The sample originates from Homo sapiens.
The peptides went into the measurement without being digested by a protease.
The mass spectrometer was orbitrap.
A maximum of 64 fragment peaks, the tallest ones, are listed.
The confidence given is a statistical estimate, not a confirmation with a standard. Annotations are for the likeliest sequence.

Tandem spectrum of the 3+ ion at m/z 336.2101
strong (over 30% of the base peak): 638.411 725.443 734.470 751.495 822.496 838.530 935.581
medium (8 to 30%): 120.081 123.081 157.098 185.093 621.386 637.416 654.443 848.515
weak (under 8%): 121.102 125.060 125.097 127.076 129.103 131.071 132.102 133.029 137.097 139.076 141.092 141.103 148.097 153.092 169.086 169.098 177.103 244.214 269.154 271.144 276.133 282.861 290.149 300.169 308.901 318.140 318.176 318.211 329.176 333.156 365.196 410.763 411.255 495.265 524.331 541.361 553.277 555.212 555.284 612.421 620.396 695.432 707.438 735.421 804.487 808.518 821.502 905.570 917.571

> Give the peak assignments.
132.10 [y_1] | 654.44 [y_5] | 751.50 [y_6] | 838.53 [y_7] | 935.58 [y_8] | 169.10 [b_2] | 637.42 [y_5-NH3] | 734.47 [y_6-NH3] | 821.50 [y_7-NH3] | 410.76 [y_7-H2O 2+] | 411.26 [y_7-NH3 2+] | 917.57 [y_8-H2O] | 141.10 [a_2] | 157.10 [int. PS-CO] | 185.09 [int. PS]

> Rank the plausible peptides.
APSPPRLRL
ID confidence: almost certain, 99%
Lower-ranked matches: nothing close

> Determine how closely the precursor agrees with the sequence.
Theoretical m/z 336.2101; mass error +0.1 ppm.

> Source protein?
Semaphorin-3B (SEMA3B, Q13214), residues 25 to 33.